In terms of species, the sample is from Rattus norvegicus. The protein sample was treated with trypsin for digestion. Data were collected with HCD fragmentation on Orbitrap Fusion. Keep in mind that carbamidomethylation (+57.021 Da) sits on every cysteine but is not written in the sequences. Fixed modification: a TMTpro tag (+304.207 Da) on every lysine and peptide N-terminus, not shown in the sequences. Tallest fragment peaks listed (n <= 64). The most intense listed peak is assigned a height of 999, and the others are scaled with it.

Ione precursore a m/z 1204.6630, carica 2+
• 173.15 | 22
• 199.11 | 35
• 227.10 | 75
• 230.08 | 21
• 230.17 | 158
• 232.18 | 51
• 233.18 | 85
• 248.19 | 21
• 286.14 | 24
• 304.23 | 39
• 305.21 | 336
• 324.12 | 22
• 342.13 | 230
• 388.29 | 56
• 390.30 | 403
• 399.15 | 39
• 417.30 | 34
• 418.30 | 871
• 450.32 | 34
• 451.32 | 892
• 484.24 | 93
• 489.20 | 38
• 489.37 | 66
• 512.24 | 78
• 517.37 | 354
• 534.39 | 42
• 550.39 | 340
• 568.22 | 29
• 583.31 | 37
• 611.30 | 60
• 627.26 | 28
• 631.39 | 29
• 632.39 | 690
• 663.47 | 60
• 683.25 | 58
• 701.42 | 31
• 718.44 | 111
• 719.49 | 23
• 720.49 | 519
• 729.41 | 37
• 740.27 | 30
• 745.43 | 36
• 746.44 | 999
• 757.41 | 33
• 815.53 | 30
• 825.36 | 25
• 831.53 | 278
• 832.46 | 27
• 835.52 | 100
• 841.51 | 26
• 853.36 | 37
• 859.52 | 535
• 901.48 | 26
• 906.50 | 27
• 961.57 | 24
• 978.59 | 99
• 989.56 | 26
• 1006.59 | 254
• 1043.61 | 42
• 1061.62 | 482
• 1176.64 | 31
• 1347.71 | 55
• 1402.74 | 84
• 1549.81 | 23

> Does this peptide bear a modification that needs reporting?
The answer is no.

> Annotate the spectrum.
* 451.32 = y1 +K
* 550.39 = y2 +V
* 663.47 = y3 +L
* 720.49 = y4 +G
* 835.52 = y5 +D
* 1061.62 = y7 +PE
* 1176.64 = y8 +D
* 1402.74 = y10 +PE
* 1549.81 = y11 +F
* 418.30 = b1 +L
* 517.37 = b2 +V
* 632.39 = b3 +D
* 746.44 = b4 +N
* 859.52 = b5 +I
* 1006.59 = b6 +F
* 1347.71 = b9 +PED
* 1043.61 = y7-H2O
* 729.41 = b4-NH3
* 841.51 = b5-H2O
* 989.56 = b6-NH3
* 390.30 = a1
* 489.37 = a2
* 718.44 = a4
* 831.53 = a5
* 978.59 = a6
* 199.11 = int(PE-CO)
* 227.10 = int(PE)
* 230.08 = int(DN)
* 286.14 = int(DGL)
* 324.12 = int(PED-H2O)
* 342.13 = int(PED)
* 399.15 = int(PEDG)
* 489.20 = int(FPED)
* 512.24 = int(PEDGL)
* 568.22 = int(PEDPE)
* 611.30 = int(PEDGLV)
* 683.25 = int(PEDPED)
* 305.21 = whole tag

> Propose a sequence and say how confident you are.
LVDNIFPEDPEDGLVK
Assignment confidence: 99%

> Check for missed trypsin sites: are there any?
No.

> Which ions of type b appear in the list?
b1, b2, b3, b4, b5, b6 and b9.

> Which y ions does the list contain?
y1, y2, y3, y4, y5, y7, y8, y10 and y11.

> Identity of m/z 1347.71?
For m/z 1347.71, the assignment is b9: the first 9 residues (LVDNIFPED), charge 1+.